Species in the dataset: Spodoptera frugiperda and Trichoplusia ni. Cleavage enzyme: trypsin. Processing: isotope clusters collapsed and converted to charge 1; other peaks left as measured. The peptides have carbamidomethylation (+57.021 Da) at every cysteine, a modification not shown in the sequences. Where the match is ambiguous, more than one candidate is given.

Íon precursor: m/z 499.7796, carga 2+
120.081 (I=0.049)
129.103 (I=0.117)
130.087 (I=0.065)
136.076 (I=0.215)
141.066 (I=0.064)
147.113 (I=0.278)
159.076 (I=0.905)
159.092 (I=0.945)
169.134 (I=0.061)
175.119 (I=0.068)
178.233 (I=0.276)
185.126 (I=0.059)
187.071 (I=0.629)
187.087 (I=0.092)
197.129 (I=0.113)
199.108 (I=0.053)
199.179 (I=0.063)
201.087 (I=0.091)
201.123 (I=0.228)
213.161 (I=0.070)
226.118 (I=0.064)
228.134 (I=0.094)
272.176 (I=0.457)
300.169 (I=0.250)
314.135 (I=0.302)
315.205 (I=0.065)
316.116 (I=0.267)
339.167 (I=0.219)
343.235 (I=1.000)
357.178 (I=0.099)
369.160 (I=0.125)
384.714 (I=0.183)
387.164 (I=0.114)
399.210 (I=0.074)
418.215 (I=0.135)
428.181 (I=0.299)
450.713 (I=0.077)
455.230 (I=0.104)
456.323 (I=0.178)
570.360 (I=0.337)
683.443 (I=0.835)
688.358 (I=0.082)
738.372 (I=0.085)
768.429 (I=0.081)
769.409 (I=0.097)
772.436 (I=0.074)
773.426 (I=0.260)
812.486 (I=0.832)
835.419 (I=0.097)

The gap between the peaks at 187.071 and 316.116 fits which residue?
Taking the difference yields 129.045, in agreement with glutamate (E), residue mass 129.043.

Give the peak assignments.
y1-H2O+	129.103
y1-NH3+	130.087
y1+	147.113
a2+	159.076
internal PV-CO	169.134
b2+	187.071
internal PV	197.129
internal AE	201.087
internal LN	228.134
b3+	316.116
internal ELN-H2O	339.167
y3+	343.235
internal ELN	357.178
y4+	456.323
y5+	570.360
y6+	683.443
y7+	812.486
b8-NH3+	835.419

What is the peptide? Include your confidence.
1) DAELNLPVK (confidence 99%)

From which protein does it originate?
WD repeat-containing protein 75 (LOC113498556, A0A7E5W192, Trichoplusia ni), residues 568 to 576.

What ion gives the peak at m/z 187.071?
m/z: 187.071 | Ion: b2+ | Description: the first 2 residues (DA), charge 1+

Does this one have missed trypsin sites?
Missed sites: 0.

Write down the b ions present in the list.
b2 and b3.